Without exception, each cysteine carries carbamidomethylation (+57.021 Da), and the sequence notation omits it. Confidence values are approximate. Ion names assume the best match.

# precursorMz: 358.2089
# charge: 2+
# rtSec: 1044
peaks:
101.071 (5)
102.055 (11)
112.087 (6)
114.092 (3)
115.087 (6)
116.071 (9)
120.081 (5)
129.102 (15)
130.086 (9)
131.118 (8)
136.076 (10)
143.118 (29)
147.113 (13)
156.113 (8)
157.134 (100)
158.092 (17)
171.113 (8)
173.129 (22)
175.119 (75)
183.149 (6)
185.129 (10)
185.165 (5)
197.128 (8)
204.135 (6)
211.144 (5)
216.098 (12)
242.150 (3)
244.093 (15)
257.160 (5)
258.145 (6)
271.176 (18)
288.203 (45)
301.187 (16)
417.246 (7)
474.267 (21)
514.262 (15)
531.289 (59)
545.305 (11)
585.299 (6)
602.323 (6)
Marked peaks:
175.12 y1
288.20 y2
474.27 y4
545.31 y5
171.11 b2
242.15 b3
158.09 y1-NH3
271.18 y2-NH3
143.12 a2
112.09 R-NH3 immonium
Peptide: AVADAIR
Certainty: unlikely
Runners-up: LGAGIER [unlikely]
More than one sequence is compatible with the scan.
Measured neutral mass: 714.403 Da

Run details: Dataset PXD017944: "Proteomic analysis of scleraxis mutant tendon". The sample was sourced from Mus musculus. The sample: material: plantaris tendon; genotype: scleraxis mutant; treatment: mechanical overload; time: 14 days overload; extract: 4 M guanidine-HCl soluble fraction. The peptides come from proteins digested with trypsin. Instrument of acquisition: Q Exactive.